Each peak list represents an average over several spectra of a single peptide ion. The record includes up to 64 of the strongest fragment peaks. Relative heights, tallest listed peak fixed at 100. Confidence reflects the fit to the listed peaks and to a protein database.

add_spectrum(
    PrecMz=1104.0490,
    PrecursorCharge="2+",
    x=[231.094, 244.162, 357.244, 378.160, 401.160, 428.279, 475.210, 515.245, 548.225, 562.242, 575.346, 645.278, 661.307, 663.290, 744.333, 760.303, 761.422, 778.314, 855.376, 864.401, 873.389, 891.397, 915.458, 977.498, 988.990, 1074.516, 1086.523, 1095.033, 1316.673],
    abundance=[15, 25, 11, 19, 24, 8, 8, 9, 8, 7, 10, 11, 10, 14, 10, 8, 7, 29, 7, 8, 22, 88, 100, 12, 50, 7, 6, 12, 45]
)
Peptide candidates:
1. TEFPSTDIPLESEWFAIPK 99%
Modified residues: none | Molecular formula: C104H151N21O32 | Bonds covered: 13 of 18 | Order not shown by the fragments: T1-E2, P9-E11, S12-E13, P18-K19
Fragment annotation: 231.094 -> b2+; 244.162 -> y2+; 357.244 -> y3+; 378.160 -> b3+; 401.160 -> internal PSTD; 428.279 -> y4+; 475.210 -> b4+; 562.242 -> b5+; 575.346 -> y5+; 645.278 -> b6-H2O+; 663.290 -> b6+; 760.303 -> b7-H2O+; 761.422 -> y6+; 778.314 -> b7+; 873.389 -> b8-H2O+; 891.397 -> b8+; 915.458 -> y16++; 977.498 -> y8+; 988.990 -> y17++; 1095.033 -> precursor-H2O++; 1316.673 -> y11+

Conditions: The sample was taken from Zea mays. Peptides were fragmented with CID.